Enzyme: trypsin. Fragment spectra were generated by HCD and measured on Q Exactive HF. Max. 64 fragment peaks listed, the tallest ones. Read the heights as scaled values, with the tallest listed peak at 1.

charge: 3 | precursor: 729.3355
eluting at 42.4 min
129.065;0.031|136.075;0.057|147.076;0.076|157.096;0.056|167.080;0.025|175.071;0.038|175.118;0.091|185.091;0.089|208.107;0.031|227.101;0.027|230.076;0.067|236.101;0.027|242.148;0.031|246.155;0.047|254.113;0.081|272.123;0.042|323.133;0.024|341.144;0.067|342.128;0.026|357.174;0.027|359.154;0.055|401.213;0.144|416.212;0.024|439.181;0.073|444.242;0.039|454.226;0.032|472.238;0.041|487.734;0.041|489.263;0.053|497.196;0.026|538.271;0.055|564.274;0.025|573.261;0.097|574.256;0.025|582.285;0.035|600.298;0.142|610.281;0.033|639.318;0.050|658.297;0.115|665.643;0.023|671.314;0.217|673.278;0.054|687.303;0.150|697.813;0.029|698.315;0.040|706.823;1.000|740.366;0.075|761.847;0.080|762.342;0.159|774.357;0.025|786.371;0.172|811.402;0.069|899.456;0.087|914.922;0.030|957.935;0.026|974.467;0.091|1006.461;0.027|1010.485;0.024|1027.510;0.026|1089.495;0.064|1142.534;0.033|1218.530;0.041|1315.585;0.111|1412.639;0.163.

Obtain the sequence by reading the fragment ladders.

Given a precursor m/z of 729.3355 and a charge of 3+, the neutral mass equals 2184.985 Da.

Here is the y series, read from the C-terminus and starting from water plus a proton (19.018):
y1 175.118: +156.100 = R
y3 401.213: +226.095 = maybe E + P; order not shown
y4 538.271: +137.058 = H
y5 639.318: +101.047 = T
y6 740.366: +101.048 = T
y7 811.402: +71.036 = A
y8 974.467: +163.065 = Y
y9 1089.495: +115.028 = D
y10 1218.530: +129.035 = E
y11 1315.585: +97.055 = P
y12 1412.639: +97.054 = P
MH+ - last y ion: 773.35 = residues left unassigned

b series, N-terminal residue first, counted from a proton (1.007):
b2 175.071: +174.064 = tentatively S + S
b3 272.123: +97.052 = P
b4 359.154: +87.031 = S
b? 774.357: +415.203 = residues left unassigned

These singly charged ions give only part of the sequence: [174.064 Da]PS[415.203 Da]PPEDYATTH[226.095 Da]R.

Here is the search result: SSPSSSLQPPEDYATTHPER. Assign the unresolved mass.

Gap 174.064 -> SS (174.064)
Gap 415.203 -> SSLQ (415.207)
Gap 226.095 -> PE (226.095)
Calculated mass 2184.992 Da; observed 2184.985 Da.

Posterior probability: 99%
Assigned peaks: {"y1": 175.118, "y3": 401.213, "y4": 538.271, "y5": 639.318, "y6": 740.366, "y7": 811.402, "y8": 974.467, "y8++": 487.734, "y9": 1089.495, "y10": 1218.530, "y11": 1315.585, "y11++": 658.297, "y12": 1412.639, "y12++": 706.823, "y17++": 957.935, "y18+++": 671.314, "b2": 175.071, "b3": 272.123, "b4": 359.154, "b8": 774.357, "y12-H2O++": 697.813, "y12-NH3++": 698.315, "y13-H2O++": 761.847, "y13-NH3++": 762.342, "b3-H2O": 254.113, "b4-H2O": 341.144, "a2": 147.076, "internal-SP-CO": 157.096, "internal-SP-H2O": 167.080, "internal-SP": 185.091, "internal-PE": 227.101, "internal-LQ": 242.148, "internal-PED": 342.128, "internal-SSLQ": 416.212, "internal-PPED": 439.181, "internal-PSSSL": 472.238, "internal-PSSSLQ": 600.298, "internal-PPEDYA": 673.278, "Imm-Y": 136.075}